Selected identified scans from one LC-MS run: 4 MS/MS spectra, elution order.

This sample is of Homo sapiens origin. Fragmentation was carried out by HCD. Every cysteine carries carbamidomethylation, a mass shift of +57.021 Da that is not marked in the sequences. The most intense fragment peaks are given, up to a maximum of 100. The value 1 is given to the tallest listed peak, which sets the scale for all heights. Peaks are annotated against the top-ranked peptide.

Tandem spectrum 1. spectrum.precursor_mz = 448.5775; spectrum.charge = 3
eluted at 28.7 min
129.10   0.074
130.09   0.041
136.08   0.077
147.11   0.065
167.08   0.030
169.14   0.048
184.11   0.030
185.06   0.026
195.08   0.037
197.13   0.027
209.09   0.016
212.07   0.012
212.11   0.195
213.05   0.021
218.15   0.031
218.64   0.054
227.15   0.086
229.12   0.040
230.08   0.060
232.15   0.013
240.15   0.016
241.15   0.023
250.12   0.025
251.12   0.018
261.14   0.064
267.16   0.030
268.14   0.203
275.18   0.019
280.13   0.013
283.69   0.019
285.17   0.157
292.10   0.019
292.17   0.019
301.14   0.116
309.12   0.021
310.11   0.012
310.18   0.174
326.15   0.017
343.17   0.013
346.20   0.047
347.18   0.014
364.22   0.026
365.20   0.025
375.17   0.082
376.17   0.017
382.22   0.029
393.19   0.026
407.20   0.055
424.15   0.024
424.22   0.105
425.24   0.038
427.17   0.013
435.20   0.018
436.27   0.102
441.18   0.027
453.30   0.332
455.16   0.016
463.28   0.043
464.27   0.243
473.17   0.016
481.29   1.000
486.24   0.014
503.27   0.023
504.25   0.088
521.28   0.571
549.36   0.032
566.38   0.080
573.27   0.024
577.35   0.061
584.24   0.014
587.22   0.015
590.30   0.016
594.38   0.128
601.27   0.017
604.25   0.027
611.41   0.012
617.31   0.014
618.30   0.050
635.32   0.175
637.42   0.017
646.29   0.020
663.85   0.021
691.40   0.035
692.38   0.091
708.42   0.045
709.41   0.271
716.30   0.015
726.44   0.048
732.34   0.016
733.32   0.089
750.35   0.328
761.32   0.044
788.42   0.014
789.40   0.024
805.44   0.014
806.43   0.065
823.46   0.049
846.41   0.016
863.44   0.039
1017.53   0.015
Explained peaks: 129.10 = y1-H2O+; 130.09 = y1-NH3+; 136.08 = imm Y; 147.11 = y1+; 169.14 = internal-PV-CO; 184.11 = internal-NP-CO; 197.13 = internal-PV; 212.11 = internal-NP; 229.12 = internal-ID; 230.08 = internal-DN; 232.15 = b4-H2O++; 241.15 = b4++; 261.14 = y4++; 267.16 = b2-H2O+; 268.14 = b2-NH3+; 285.17 = b2+; 292.17 = y2-H2O+; 310.18 = y2+; 343.17 = internal-IDN; 346.20 = b6-H2O++; 364.22 = b3-H2O+; 365.20 = b3-NH3+; 375.17 = internal-PNY; 382.22 = b3+; 407.20 = y3-NH3+; 424.22 = y3+; 441.18 = internal-DNPN; 453.30 = a4+; 463.28 = b4-H2O+; 464.27 = b4-NH3+; 481.29 = b4+; 503.27 = y4-H2O+; 504.25 = y4-NH3+; 521.28 = y4+; 566.38 = a5+; 577.35 = b5-NH3+; 594.38 = b5+; 618.30 = y5-NH3+; 635.32 = y5+; 691.40 = b6-H2O+; 692.38 = b6-NH3+; 709.41 = b6+; 732.34 = y6-H2O+; 733.32 = y6-NH3+; 750.35 = y6+; 805.44 = b7-H2O+; 806.43 = b7-NH3+; 823.46 = b7+; 846.41 = y7-NH3+; 863.44 = y7+; 1017.53 = b9-NH3+
Peptide candidates:
- QRPVIDNPNYK (almost certain, 99%)

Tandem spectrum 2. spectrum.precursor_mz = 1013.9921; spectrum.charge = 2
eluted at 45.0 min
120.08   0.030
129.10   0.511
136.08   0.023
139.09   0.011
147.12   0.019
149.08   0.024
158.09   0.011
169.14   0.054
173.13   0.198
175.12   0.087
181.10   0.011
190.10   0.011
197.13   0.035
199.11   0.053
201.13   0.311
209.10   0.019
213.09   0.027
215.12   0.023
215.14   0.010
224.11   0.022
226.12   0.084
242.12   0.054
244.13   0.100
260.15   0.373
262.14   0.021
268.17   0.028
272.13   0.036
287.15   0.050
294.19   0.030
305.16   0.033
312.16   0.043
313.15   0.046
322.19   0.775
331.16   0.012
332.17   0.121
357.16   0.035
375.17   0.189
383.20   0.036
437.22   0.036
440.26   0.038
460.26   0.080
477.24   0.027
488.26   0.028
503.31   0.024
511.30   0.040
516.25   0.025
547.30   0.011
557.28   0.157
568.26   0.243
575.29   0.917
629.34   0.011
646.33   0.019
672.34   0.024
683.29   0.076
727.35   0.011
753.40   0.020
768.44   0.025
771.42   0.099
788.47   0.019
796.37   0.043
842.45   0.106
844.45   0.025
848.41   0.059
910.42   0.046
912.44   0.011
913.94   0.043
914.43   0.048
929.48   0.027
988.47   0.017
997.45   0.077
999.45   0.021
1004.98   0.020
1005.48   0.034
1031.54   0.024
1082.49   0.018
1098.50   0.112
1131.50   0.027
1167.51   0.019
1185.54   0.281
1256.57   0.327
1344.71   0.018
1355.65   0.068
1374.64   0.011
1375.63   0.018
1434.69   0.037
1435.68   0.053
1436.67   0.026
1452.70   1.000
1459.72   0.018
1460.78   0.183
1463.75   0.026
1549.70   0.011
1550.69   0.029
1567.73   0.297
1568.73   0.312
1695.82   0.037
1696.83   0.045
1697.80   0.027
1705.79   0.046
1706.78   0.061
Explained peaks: 120.08 = imm F; 158.09 = y1-NH3+; 169.14 = internal-PV-CO; 173.13 = a2+; 175.12 = y1+; 197.13 = internal-PV; 201.13 = b2+; 213.09 = internal-DP; 244.13 = internal-KD; 260.15 = internal-MK; 268.17 = internal-PVA; 305.16 = y2-NH3+; 312.16 = internal-DPV; 322.19 = y2+; 332.17 = b3+; 375.17 = internal-MKD; 383.20 = internal-DPVA; 437.22 = y3+; 440.26 = internal-KDPV; 460.26 = b4+; 488.26 = internal-LMKD; 547.30 = a5+; 557.28 = b5-H2O+; 568.26 = y4+; 575.29 = b5+; 672.34 = b6+; 683.29 = y5+; 753.40 = b7-H2O+; 771.42 = b7+; 796.37 = y6+; 842.45 = b8+; 848.41 = y15++; 910.42 = y7+; 913.94 = y16++; 929.48 = b9+; 997.45 = y8+; 1004.98 = parent-H2O++; 1005.48 = parent-NH3++; 1098.50 = y9+; 1185.54 = y10+; 1256.57 = y11+; 1344.71 = b13+; 1355.65 = y12+; 1434.69 = y13-H2O+; 1435.68 = y13-NH3+; 1452.70 = y13+; 1459.72 = b14+; 1549.70 = y14-H2O+; 1550.69 = y14-NH3+; 1567.73 = y14+; 1568.73 = y14+ M+1; 1695.82 = y15+; 1696.83 = y15+ M+1; 1705.79 = b16+; 1706.78 = b16+ M+1
Peptide candidates:
- SLMKDPVASTSNLDMDFR (almost certain, 99%)

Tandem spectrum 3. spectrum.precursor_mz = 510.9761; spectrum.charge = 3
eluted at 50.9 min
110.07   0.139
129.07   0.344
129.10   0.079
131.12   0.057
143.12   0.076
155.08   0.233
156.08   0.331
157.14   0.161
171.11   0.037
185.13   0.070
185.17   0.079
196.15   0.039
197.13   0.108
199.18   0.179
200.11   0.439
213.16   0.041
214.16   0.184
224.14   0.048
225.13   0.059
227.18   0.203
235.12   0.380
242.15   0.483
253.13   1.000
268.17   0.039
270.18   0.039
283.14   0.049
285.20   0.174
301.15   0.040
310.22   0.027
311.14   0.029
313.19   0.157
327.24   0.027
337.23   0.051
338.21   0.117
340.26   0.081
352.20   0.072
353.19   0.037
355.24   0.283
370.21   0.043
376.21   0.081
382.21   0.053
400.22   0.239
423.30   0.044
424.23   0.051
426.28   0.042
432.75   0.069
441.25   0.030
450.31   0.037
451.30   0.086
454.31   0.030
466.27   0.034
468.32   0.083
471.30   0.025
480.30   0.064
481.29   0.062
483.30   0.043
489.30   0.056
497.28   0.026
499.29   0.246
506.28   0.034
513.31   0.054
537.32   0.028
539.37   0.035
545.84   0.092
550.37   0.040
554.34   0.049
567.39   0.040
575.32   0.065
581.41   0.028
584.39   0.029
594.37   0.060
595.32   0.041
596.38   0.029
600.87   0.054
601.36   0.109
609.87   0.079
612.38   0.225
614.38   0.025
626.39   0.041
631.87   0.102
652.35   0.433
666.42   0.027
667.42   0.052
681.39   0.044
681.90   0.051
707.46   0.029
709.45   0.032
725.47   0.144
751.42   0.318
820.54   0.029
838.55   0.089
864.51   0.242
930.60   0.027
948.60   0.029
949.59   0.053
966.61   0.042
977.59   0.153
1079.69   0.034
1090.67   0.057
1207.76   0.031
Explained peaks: 110.07 = imm H; 129.07 = b2+; 156.08 = y1+; 157.14 = internal-AL-CO; 185.13 = internal-AL; 185.17 = internal-LV-CO; 197.13 = internal-VP; 199.18 = internal-LL-CO; 200.11 = b3+; 213.16 = internal-LV; 214.16 = internal-LQ-CO; 227.18 = internal-LL; 235.12 = y2-H2O+; 242.15 = internal-LQ; 253.13 = y2+; 270.18 = internal-LVG; 285.20 = a4+; 301.15 = internal-GDK; 313.19 = b4+; 340.26 = internal-LLL; 352.20 = y3+; 355.24 = internal-LQL; 370.21 = internal-GALQ; 376.21 = y7++; 400.22 = internal-VGDK; 424.23 = b5-NH3+; 426.28 = internal-ALQL; 432.75 = y8++; 441.25 = b5+; 468.32 = internal-LQLL; 480.30 = y4+; 489.30 = y9++; 545.84 = y10++; 554.34 = b6+; 600.87 = y11-H2O++; 601.36 = y11-NH3++; 609.87 = y11++; 652.35 = y6+; 666.42 = y12++; 667.42 = b7+; 751.42 = y7+; 864.51 = y8+; 977.59 = y9+; 1090.67 = y10+
Peptide candidates:
- AGALQLLLVGDKVPH (almost certain, 99%)

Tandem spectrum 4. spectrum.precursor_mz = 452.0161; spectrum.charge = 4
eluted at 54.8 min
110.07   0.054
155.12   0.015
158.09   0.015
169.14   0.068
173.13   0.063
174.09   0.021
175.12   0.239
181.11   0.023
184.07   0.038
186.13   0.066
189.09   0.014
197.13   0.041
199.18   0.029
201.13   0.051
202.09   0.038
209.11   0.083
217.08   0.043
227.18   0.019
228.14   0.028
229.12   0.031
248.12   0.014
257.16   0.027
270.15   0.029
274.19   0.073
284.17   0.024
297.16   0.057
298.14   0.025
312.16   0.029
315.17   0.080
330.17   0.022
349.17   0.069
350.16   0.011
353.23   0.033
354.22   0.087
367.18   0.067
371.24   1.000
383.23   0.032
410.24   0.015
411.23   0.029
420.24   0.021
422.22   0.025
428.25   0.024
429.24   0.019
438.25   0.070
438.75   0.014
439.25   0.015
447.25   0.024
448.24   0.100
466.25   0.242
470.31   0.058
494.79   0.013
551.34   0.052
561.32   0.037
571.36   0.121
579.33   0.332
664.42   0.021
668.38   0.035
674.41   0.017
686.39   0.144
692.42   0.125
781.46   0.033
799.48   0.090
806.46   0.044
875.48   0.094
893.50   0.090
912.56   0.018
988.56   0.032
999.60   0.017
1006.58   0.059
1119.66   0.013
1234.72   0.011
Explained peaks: 110.07 = imm H; 158.09 = y1-NH3+; 169.14 = internal-VP-CO; 173.13 = internal-TV-CO; 174.09 = internal-NS-CO; 175.12 = y1+; 181.11 = a2+; 184.07 = internal-NS-H2O; 186.13 = y3++; 189.09 = internal-DT-CO; 197.13 = internal-VP; 199.18 = internal-LL-CO; 201.13 = internal-TV; 202.09 = internal-NS; 209.11 = b2+; 217.08 = internal-DT; 227.18 = internal-LL; 228.14 = internal-LN; 229.12 = internal-LD; 248.12 = b3-H2O+; 257.16 = y2-NH3+; 274.19 = y2+; 297.16 = internal-LNS-H2O; 312.16 = internal-LDT-H2O; 315.17 = internal-LNS; 330.17 = internal-LDT; 349.17 = b4-H2O+; 353.23 = y3-H2O+; 354.22 = y3-NH3+; 367.18 = b4+; 371.24 = y3+; 428.25 = internal-LLNS; 429.24 = internal-SLLD; 438.25 = b9-H2O++; 447.25 = b9++; 448.24 = b5-H2O+; 466.25 = b5+; 470.31 = y4+; 494.79 = b10-H2O++; 551.34 = b11-H2O++; 561.32 = b6-H2O+; 571.36 = y5+; 579.33 = b6+; 664.42 = a7+; 668.38 = y6-H2O+; 674.41 = b7-H2O+; 686.39 = y6+; 692.42 = b7+; 781.46 = y7-H2O+; 799.48 = y7+; 806.46 = b8+; 875.48 = b9-H2O+; 893.50 = b9+; 912.56 = y8+; 988.56 = b10-H2O+; 999.60 = y9+; 1006.58 = b10+; 1119.66 = b11+
Peptide candidates:
- HAGTVLLNSLLDTVPVR (almost certain, 99%)